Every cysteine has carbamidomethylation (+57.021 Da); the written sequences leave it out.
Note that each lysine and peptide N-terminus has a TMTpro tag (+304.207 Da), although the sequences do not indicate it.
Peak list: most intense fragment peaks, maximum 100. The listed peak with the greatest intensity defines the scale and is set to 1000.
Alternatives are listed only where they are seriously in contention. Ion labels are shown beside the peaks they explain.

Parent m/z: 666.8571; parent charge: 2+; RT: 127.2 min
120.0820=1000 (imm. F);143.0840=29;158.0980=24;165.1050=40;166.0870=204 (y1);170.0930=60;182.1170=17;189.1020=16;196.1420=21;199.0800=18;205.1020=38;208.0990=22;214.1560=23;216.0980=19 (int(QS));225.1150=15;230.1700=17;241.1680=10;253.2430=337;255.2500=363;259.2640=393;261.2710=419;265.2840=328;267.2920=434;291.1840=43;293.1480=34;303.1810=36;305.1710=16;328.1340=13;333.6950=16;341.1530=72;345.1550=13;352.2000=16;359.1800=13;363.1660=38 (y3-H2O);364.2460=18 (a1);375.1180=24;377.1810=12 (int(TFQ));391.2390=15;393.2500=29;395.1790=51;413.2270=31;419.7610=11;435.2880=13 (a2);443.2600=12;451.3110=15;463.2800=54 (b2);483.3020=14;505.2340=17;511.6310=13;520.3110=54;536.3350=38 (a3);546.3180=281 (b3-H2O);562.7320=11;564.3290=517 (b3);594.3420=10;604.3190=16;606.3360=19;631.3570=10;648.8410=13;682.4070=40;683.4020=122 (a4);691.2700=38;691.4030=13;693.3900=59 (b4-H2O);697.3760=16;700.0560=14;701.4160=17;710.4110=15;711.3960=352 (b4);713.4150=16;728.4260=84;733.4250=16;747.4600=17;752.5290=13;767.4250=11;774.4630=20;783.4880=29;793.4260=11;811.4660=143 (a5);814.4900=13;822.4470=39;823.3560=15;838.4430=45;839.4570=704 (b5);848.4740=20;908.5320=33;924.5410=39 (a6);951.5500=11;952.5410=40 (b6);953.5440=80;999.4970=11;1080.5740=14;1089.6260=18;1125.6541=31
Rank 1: SATFQIQSF - fairly high
Calculated mass: 1331.7046 Da
Matched intensity: 48%
Bond coverage: 6 of 8
Measured neutral mass: 1331.700 Da
Peptide ends: one end was not made by the enzyme

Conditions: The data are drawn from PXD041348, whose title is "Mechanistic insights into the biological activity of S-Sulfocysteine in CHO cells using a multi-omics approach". Species of origin: Cricetulus griseus. Sample details: run type: fraction series; strain: CHO-K1 GS; material: cells; extract: tryptic peptides, high pH reversed-phase fraction; fraction: fraction 3. Cleavage enzyme: trypsin. The data come from timsTOF Pro.